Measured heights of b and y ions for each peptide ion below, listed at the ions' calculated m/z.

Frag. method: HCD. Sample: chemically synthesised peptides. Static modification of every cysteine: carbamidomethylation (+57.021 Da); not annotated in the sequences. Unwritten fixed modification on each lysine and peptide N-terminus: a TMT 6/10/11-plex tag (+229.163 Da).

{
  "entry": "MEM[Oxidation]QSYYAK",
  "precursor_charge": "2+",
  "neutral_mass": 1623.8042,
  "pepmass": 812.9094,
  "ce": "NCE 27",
  "mz_values": [361.2107,376.2757,447.3128,490.2533,610.3762,637.2887,765.3473,773.4395,852.3793,860.4716,988.5301,1015.4426,1135.5656,1178.5060,1249.5431,1264.6082],
  "intensity_values": [69.0,100.0,75.0,95.0,52.0,24.0,26.0,40.0,11.0,48.0,31.0,31.0,18.0,12.0,17.0,18.0],
  "ann": ["b1","y1","y2","b2","y3","b3","b4","y4","b5","y5","y6","b6","y7","b7","b8","y8"]
}

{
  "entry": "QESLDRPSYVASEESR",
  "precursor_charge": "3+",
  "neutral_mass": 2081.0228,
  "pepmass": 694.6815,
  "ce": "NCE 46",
  "mz_values": [175.1190,262.1510,358.2288,391.1936,479.7614,487.2714,520.2361,528.2878,571.8038,574.3034,607.2682,640.8151,653.3354,678.3053,687.3875,698.3286,702.8697,738.3882,777.3737,781.9042,798.3867,802.4144,846.4255,940.4371,1027.4691,1124.5219,1508.7340],
  "intensity_values": [68.0,100.0,35.0,21.0,7.0,43.0,4.0,2.0,6.0,48.0,14.0,9.0,12.0,29.0,18.0,2.0,12.0,8.0,19.0,4.0,4.0,43.0,5.0,13.0,12.0,41.0,3.0],
  "ann": ["y1","y2","b1","y3","b6 2+","b2","y4","b7 2+","b8 2+","b3","y5","y11 2+","b9 2+","y6","b4","y12 2+","b10 2+","b11 2+","y7","b12 2+","y14 2+","b5","b13 2+","y8","y9","y10","y13"]
}